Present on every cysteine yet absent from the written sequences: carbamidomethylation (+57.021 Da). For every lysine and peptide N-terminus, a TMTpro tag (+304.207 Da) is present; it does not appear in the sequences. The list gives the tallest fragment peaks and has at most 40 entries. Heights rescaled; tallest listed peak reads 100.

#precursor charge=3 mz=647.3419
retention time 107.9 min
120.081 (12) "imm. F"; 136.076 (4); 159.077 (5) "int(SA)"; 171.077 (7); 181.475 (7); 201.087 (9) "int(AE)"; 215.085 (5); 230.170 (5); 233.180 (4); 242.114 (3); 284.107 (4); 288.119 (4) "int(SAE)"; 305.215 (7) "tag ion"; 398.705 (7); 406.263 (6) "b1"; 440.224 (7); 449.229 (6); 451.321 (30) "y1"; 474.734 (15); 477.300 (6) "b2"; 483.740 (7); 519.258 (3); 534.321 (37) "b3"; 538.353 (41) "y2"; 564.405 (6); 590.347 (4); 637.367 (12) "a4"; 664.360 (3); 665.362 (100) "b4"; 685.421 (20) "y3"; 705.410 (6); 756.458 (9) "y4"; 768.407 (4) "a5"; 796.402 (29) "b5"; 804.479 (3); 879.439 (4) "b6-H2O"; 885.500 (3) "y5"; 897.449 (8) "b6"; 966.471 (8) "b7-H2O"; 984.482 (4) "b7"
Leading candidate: TAGMMTSAEAFSK (0.99)
Modifications: only the fixed ones
Monoisotopic mass: 1939.0040 Da
Error: -0.1 ppm
Matched intensity: 77%
Observed mass: 1939.004 Da
Residues the ladder does not order: none

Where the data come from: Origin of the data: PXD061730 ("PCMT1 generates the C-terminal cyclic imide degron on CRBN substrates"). The study's record names Homo sapiens and Mus musculus. Experimental condition: run type: fraction series; material: hippocampus; tmt channels: wild type and Crbn knockout mice (4 each); fraction: 14. Proteolysis was carried out with trypsin. The instrument in this experiment was Orbitrap Eclipse; ions were fragmented by HCD.